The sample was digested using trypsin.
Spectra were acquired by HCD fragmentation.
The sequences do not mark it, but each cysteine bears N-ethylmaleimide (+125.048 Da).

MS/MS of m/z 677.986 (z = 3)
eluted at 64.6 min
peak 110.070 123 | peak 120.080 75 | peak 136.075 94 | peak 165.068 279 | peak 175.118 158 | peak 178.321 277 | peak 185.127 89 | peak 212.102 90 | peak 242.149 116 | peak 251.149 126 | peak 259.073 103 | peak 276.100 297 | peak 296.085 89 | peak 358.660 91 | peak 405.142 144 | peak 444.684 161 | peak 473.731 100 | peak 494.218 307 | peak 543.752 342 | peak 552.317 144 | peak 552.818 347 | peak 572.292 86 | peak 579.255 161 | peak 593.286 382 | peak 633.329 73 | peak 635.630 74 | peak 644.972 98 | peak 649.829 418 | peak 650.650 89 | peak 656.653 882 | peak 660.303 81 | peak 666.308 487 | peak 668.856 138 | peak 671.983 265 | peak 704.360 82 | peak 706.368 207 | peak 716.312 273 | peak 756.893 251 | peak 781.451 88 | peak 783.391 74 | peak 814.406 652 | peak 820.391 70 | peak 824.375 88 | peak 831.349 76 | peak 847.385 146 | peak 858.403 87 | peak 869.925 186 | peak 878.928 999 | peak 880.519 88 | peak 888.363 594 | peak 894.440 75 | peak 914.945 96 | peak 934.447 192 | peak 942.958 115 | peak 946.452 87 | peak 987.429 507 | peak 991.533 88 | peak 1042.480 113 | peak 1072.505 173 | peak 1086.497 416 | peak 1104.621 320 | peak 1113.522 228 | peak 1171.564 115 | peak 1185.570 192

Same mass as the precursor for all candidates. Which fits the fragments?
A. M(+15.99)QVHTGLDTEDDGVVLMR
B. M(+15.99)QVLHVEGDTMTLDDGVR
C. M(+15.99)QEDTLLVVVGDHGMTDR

Option C, M(+15.99)QEDTLLVVVGDHGMTDR. Matches among the b and y ions: 5 for A, 4 for B and 22 for C.

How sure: 99%
Fragment assignments: 175.118 -> y1 | 579.255 -> y5 | 716.312 -> y6 | 358.660 -> y6++ | 888.363 -> y8 | 444.684 -> y8++ | 987.429 -> y9 | 494.218 -> y9++ | 1086.497 -> y10 | 543.752 -> y10++ | 1185.570 -> y11 | 593.286 -> y11++ | 649.829 -> y12++ | 706.368 -> y13++ | 756.893 -> y14++ | 814.406 -> y15++ | 878.928 -> y16++ | 942.958 -> y17++ | 276.100 -> b2 | 405.142 -> b3 | 847.385 -> b7 | 946.452 -> b8 | 869.925 -> y16-H2O++ | 934.447 -> y17-NH3++ | 212.102 -> b2-CH4SO | 259.073 -> b2-NH3 | 783.391 -> b7-CH4SO | 656.653 -> p-CH4SO+++ | 671.983 -> p-H2O+++ | 110.070 -> H immonium